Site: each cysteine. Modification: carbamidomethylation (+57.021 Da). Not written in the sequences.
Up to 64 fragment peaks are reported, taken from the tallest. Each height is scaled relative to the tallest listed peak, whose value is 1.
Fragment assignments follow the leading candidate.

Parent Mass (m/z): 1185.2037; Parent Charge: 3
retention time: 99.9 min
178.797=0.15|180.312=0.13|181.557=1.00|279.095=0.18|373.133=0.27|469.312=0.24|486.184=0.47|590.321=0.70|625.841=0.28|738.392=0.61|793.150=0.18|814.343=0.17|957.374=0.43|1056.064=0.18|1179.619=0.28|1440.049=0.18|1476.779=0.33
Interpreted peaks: {"y4": 469.312, "y11": 1179.619, "y11^2+": 590.321, "y12^2+": 625.841, "y14^2+": 738.392, "b4": 486.184, "b8": 957.374, "internal-DY": 279.095, "internal-EQD": 373.133}
Interpretation: (ac)-AEQDVENELLDYDEDEEPQAPQESTPAPPKK 60%
Neutral mass: 3552.589 Da

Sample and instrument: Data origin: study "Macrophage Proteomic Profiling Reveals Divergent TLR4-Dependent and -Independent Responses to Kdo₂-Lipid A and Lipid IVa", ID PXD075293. The origin of the sample is Mus musculus. Immortalized mouse bone-marrow-derived macrophages were stimulated with hexa-acylated Kdo2-lipid A or tetra-acylated lipid IVa extracellularly, by transfection, or by Pam3CSK4 priming followed by transfection (non-canonical inflammasome stimulation), and profiled by label-free proteomics. These runs are a pilot comparing acyloxyacyl hydrolase (AOAH) knockout and wild-type macrophages under double stimulation with Kdo2-lipid A. Recorded for this sample: strain: immortalized bone-marrow-derived macrophages (iBMDM); material: cells; genotype: AOAH knockout; treatment: Pam3CSK4 priming then transfected Kdo2-lipid A (double stimulation); time: 6 h priming then 24 h transfection. Proteolytic enzyme: trypsin. The instrument in this experiment was LTQ Orbitrap Elite; ions were fragmented by HCD.